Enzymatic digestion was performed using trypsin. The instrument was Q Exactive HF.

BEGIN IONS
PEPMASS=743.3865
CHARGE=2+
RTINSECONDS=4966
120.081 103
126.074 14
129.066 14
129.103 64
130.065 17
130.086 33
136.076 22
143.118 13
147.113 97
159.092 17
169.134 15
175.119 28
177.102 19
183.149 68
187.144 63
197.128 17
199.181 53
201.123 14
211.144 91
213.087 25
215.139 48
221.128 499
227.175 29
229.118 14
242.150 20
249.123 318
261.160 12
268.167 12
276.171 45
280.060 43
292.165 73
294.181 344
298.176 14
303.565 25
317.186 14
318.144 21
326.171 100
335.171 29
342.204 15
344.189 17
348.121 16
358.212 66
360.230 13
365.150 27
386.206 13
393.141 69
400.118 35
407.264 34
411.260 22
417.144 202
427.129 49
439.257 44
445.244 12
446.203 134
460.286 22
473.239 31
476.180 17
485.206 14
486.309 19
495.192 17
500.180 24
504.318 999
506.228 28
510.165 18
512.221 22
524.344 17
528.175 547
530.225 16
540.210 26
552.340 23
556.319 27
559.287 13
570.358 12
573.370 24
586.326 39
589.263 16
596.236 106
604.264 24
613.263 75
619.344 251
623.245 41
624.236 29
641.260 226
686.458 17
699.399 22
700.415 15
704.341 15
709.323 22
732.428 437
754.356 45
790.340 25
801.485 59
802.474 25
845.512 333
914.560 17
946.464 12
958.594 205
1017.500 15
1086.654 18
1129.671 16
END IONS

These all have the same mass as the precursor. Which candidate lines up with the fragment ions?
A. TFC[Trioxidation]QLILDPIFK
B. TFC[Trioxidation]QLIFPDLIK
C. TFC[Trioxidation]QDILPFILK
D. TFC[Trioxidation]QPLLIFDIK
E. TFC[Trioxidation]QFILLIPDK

Option A.

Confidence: 90%
Annotated peaks: 120.081 [imm(F)] | 129.103 [y1-H2O] | 130.086 [y1-NH3] | 147.113 [y1] | 183.149 [PI-CO internal] | 199.181 [LI-CO internal] | 201.123 [LD-CO internal] | 211.144 [PI internal] | 213.087 [DP internal] | 221.128 [a2] | 227.175 [LI internal] | 229.118 [LD internal] | 242.150 [QL internal] | 249.123 [b2] | 261.160 [IF internal] | 276.171 [y2-H2O] | 280.060 [C[Trioxidation]Q internal] | 294.181 [y2] | 326.171 [LDP internal] | 342.204 [ILD internal] | 358.212 [PIF internal] | 393.141 [C[Trioxidation]QL internal] | 400.118 [b3] | 407.264 [y3] | 427.129 [FC[Trioxidation]Q internal] | 439.257 [ILDP internal] | 473.239 [DPIF internal] | 486.309 [y4-H2O] | 500.180 [a4] | 504.318 [y4] | 506.228 [C[Trioxidation]QLI internal] | 510.165 [b4-H2O] | 528.175 [b4] | 540.210 [FC[Trioxidation]QL internal] | 613.263 [a5] | 619.344 [y5] | 623.245 [b5-H2O] | 624.236 [b5-NH3] | 641.260 [b5] | 732.428 [y6] | 845.512 [y7] | 958.594 [y8] | 1086.654 [y9]